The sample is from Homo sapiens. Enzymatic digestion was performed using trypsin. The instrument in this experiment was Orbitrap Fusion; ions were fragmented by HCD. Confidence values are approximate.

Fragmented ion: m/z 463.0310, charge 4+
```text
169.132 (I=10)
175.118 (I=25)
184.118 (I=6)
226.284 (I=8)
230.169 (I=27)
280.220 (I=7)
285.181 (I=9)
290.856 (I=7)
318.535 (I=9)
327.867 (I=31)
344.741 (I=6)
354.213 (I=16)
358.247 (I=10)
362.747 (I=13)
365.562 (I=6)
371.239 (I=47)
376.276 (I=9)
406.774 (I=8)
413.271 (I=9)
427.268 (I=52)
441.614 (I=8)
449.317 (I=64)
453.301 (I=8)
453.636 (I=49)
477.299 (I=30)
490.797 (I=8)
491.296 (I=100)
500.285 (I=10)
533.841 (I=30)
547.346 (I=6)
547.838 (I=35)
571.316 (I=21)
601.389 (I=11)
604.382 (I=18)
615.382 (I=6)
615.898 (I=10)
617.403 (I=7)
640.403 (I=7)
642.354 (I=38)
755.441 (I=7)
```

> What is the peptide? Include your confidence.
  [+229.1629]-HK[+229.1629]EQLLAAEPVR	0.99

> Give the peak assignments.
491.296,b4^2
427.268,b3^2
371.239,y3
642.354,y6
547.838,b5^2
327.867,b4^3
230.169,intact tag
175.118,y1
571.316,y5
604.382,b6^2
354.213,y3-NH3
362.747,b2^2
500.285,y4
285.181,b3^3
755.441,y7
184.118,b1^2
365.562,b5^3

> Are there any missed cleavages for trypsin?
1 in total, after K2.

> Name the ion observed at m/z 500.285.
What appears at m/z 500.285 is y4, namely the last 4 residues (EPVR), charge 1+.

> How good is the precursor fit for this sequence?
Against the calculated m/z of 463.0320, the error is -2.1 ppm.

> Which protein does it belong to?
UBX domain-containing protein 6 (UBXN6, Q9BZV1), residues 256 to 267.